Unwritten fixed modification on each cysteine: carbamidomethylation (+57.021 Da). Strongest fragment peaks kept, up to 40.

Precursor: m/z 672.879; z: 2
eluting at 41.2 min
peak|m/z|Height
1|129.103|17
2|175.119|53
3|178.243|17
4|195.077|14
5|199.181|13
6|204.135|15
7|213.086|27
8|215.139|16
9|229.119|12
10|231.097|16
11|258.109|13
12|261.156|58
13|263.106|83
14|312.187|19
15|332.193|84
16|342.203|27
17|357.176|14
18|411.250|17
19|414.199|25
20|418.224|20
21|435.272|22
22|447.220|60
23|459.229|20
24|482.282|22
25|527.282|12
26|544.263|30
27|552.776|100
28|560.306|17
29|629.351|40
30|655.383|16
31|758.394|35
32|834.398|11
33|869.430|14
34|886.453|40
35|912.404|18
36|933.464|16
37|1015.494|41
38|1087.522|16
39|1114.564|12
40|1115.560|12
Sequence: KGIIVDIENTSR (very likely)
Molecular formula: C57H101N17O20
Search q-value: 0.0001
From protein: Cell division protein FtsA (ftsA, Q2RK73)
Species: Moorella thermoacetica
Measured neutral mass: 1343.743 Da
Residues whose order the peaks leave open: K1-I4, D6-S11
Fragment annotation:
y1+: 175.119
y4-H2O+: 459.229
y8+: 933.464
y7+: 834.398

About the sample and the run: In terms of species, the sample is from Moorella thermoacetica ATCC 39073. The sample: strain: ATCC 39073. Digestion protease: trypsin. Spectra were acquired by HCD fragmentation; the instrument was Orbitrap Fusion Lumos.